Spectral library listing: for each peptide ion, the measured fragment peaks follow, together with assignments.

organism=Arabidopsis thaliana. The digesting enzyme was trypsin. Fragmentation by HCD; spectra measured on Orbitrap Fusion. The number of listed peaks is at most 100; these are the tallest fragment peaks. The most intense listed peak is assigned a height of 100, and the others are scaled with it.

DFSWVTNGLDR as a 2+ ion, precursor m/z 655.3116
110.071 2
115.050 1
120.081 10 Imm-F
129.103 2
130.065 5
131.129 1
132.081 4
132.749 1
136.076 3
159.076 2
159.092 54 Imm-W
160.472 1
169.134 2
173.130 1 int(VT-CO)
175.087 4
175.119 20 y1
181.618 3
181.638 4
187.087 4
190.086 2
199.181 1
201.123 1 int(VT)
217.098 4
228.114 5
235.108 70 a2
241.132 2
246.124 14 int(SW-CO)
256.108 4 int(SW-H2O)
258.160 6 int(WV-CO)
263.103 27 b2
273.120 4 y2-NH3
274.119 20 int(SW)
279.160 2
281.109 2
286.155 2 int(WV)
290.146 5 y2
293.304 1
322.138 2 a3
324.510 1
332.125 14 b3-H2O
350.135 15 b3
358.207 1
373.189 2 int(SWV)
398.241 5
403.177 3
403.235 2 y3
460.251 11 y4
462.747 1
463.227 2
472.240 2 y8-NH3++
473.183 2
490.210 5
508.218 4 a4
515.255 2 y9-H2O++
518.204 11 b4-H2O
536.212 3 b4
557.271 3 y5-NH3
574.295 21 y5
617.281 2
631.313 4
657.328 3 y6-H2O
658.316 5 y6-NH3
675.343 100 y6
677.557 2
756.395 5 y7-H2O
757.388 3 y7-NH3
774.244 2
774.410 96 y7
833.404 2
943.488 2
960.489 34 y8
1018.487 2
1029.505 3 y9-H2O
1047.521 40 y9
Confidence in the match: 99%

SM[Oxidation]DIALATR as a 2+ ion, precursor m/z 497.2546
84.081 9
84.380 5
86.096 6 Imm-L/I
87.055 5
120.081 17
129.102 6
136.039 21
143.081 17
154.050 40
158.091 5 y1-NH3
166.162 4
171.077 21 b2-CH4SO
175.119 13 y1
181.622 6
181.638 5
200.037 7
201.122 5 int(DI-CO)
229.118 4 int(DI)
235.075 31 b2
259.140 6 y2-NH3
263.069 5 int(M[Oxidation]D)
269.493 4
276.167 7 y2
286.104 14 b3-CH4SO
286.599 4
330.175 8 y3-NH3
332.091 7 b3-H2O
347.204 19 y3
350.102 40 b3
423.361 4
431.051 4
435.188 9
460.288 25 y4
465.257 22 prec-CH4SO++
531.326 84 y5
532.336 4
591.217 4
644.411 38 y6
740.853 4
759.437 100 y7
865.433 5
Confidence in the match: 99%